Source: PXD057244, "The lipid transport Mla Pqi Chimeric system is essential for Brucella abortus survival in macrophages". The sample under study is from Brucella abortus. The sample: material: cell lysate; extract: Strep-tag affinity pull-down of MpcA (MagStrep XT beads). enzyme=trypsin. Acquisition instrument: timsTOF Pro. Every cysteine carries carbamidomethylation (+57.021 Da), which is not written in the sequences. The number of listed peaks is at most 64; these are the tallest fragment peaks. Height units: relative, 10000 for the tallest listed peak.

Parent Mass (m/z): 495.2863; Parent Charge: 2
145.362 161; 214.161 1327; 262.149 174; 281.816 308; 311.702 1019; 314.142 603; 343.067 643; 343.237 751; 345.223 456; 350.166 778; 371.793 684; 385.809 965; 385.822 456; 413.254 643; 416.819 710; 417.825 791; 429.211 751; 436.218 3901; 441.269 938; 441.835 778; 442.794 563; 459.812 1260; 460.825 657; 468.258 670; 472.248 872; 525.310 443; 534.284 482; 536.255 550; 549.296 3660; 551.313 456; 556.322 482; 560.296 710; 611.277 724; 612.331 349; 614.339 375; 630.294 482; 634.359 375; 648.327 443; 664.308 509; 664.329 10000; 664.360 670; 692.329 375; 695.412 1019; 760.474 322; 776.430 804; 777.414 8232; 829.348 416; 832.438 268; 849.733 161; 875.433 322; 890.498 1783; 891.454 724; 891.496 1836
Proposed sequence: VLIDISSSR - secure, 99%
Elemental formula: C42H76N12O15
Explained intensity: 53%
Bond coverage: 6 of 8
Source protein: Oxidoreductase, FAD-binding (BruAb1_0429, Q57EV9)
Taxon: Brucella abortus
Neutral mass: 988.558 Da
Peptide ends: one end was not made by the enzyme
Order not fixed by the main ion series: S8-R9
Peak assignments:
* 664.329 = y6+
* 777.414 = y7+
* 436.218 = y4+
* 549.296 = y5+
* 891.496 = y8+ M+1
* 890.498 = y8+
* 441.269 = b4+
* 262.149 = y2+